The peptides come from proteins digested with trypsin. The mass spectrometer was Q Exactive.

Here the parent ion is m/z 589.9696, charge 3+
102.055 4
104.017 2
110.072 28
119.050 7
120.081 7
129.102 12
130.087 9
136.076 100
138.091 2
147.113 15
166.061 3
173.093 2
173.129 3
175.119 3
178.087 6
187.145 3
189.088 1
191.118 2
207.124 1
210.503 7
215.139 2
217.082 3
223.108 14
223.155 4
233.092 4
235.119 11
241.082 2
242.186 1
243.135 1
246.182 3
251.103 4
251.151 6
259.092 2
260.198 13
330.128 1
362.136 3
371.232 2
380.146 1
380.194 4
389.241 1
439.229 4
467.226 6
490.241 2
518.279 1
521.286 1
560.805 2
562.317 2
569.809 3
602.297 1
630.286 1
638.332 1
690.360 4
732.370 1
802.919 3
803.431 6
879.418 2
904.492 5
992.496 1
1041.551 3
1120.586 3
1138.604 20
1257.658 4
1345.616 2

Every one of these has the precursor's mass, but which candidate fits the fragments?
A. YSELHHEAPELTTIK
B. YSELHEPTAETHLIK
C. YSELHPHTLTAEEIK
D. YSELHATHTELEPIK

C = YSELHPHTLTAEEIK. Matching the b and y ions to the spectrum gives 9 for A, 10 for B, 15 for C and 9 for D.

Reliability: 99%
Matched peaks: {"immonium E": 102.06, "immonium H": 110.07, "y1-H2O": 129.10, "y1-NH3": 130.09, "immonium Y": 136.08, "y1": 147.11, "int. TA": 173.09, "int. TL-CO": 187.15, "int. SE-CO": 189.09, "int. HP-CO": 207.12, "int. TL": 215.14, "int. SE": 217.08, "a2": 223.11, "int. LH-CO": 223.16, "b2-H2O": 233.09, "int. HP": 235.12, "int. EE-H2O": 241.08, "y2-H2O": 242.19, "int. EL": 243.14, "b2": 251.10, "int. LH": 251.15, "int. EE": 259.09, "y2": 260.20, "int. AEE": 330.13, "b3-H2O": 362.14, "y3-H2O": 371.23, "b3": 380.15, "int. ELH": 380.19, "y3": 389.24, "int. SELH": 467.23, "y4": 518.28, "y9++": 521.29, "y10-H2O++": 560.81, "y10++": 569.81, "a5": 602.30, "b5": 630.29, "y11++": 638.33, "y6": 690.36, "y14++": 802.92, "y8": 904.49, "y9": 1041.55, "y10-H2O": 1120.59, "y10": 1138.60, "y11-H2O": 1257.66}